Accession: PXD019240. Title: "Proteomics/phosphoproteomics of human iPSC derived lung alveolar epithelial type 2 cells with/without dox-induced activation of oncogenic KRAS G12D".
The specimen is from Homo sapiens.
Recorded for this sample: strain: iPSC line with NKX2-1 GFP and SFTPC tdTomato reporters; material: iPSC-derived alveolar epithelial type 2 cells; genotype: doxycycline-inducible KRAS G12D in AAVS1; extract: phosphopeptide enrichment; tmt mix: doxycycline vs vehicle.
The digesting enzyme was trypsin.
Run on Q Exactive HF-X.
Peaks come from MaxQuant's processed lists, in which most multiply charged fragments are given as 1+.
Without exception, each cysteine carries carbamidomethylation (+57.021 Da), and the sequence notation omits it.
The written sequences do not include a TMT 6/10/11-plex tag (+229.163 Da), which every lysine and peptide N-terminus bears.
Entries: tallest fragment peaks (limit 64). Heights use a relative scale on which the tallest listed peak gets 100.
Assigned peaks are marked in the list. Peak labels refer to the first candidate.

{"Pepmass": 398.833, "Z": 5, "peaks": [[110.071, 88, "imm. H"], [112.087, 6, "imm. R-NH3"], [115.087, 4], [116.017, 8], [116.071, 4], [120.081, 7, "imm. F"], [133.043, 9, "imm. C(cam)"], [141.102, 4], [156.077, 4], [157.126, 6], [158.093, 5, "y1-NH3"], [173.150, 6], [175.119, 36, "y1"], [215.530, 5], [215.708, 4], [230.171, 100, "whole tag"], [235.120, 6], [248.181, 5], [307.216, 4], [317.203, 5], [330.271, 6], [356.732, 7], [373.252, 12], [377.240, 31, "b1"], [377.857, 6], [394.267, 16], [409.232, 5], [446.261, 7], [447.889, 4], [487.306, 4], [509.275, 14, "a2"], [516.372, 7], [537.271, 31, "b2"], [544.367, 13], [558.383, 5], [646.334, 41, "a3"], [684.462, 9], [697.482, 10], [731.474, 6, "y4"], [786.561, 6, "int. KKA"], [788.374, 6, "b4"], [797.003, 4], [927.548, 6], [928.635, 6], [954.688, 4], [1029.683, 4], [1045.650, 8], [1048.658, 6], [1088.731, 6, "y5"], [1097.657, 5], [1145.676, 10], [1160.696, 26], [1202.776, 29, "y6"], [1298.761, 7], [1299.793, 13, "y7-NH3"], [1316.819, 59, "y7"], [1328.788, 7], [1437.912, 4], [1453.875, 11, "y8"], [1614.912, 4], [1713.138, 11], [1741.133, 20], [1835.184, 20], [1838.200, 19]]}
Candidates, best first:
1. FCHNNKKAQR	near certain, 99%
Modified residues: only the fixed ones
Chemical formula: C78[13C]12H147N24[15N]3O21S
Theoretical neutral mass: 1989.1299 Da
Cleavages seen: 7 of 9
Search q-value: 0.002
From protein: Eukaryotic translation initiation factor 5 (EIF5, P55010)
Position in protein: 303-312
Precursor neutral mass: 1989.129 Da
Order not fixed by the main ion series: K7-Q9